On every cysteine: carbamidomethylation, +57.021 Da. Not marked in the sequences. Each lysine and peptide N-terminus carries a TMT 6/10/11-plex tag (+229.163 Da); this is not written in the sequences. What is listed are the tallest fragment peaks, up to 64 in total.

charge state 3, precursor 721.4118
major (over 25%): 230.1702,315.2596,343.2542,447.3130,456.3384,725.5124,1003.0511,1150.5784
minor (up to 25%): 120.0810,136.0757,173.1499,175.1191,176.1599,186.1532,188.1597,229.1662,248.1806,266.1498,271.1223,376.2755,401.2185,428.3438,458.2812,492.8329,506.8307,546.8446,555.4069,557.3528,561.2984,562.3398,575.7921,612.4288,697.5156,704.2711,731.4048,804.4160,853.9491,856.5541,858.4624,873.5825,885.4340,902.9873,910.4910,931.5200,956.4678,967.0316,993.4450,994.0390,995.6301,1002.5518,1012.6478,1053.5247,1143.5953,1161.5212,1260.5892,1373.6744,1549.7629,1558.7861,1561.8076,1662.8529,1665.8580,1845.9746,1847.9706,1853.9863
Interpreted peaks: 376.2755 = y1+ +K; 447.3130 = y2+ +A; 562.3398 = y3+ +D; 885.4340 = y5+ +YC; 956.4678 = y6+ +A; 1053.5247 = y7+ +P; 1150.5784 = y8+ +P; 575.7921 = y8++; 804.4160 = y12++; 853.9491 = y13++ +V; 910.4910 = y14++ +I; 343.2542 = b1+ +L; 456.3384 = b2+ +I; 555.4069 = b3+ +V; 612.4288 = b4+ +G; 725.5124 = b5+ +L; 856.5541 = b6+ +M; 1012.6478 = b7+ +R; 506.8307 = b7++; 858.4624 = b13++; 995.6301 = b7-NH3+; 546.8446 = b8-NH3++; 315.2596 = a1+; 428.3438 = a2+; 697.5156 = a5+; 266.1498 = internal-PPA; 401.2185 = internal-VGLM; 704.2711 = internal-PPAYCD; 136.0757 = imm Y; 230.1702 = cleaved tag
Potential peptides:
- LIVGLMRPPAYCDAK (confidence 0.99)
PTMs: only the fixed ones; Calculated mass: 2161.2157 Da; Precursor error: -1.0 ppm; Bond coverage: 13 of 14; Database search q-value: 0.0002; Taxon: Homo sapiens; Precursor neutral mass: 2161.214 Da; Stretches of unproven order: Y11-C12

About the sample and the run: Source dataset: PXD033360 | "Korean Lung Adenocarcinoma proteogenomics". In terms of species, the sample is from Homo sapiens. The sample: material: lung tissue; clinical group: never-smoker lung adenocarcinoma without EGFR or ALK alteration; extract: tryptic peptides, high-pH reversed-phase fraction, global proteome; fraction: 10. The sample was digested using trypsin. MS/MS on Q Exactive, fragmentation by HCD.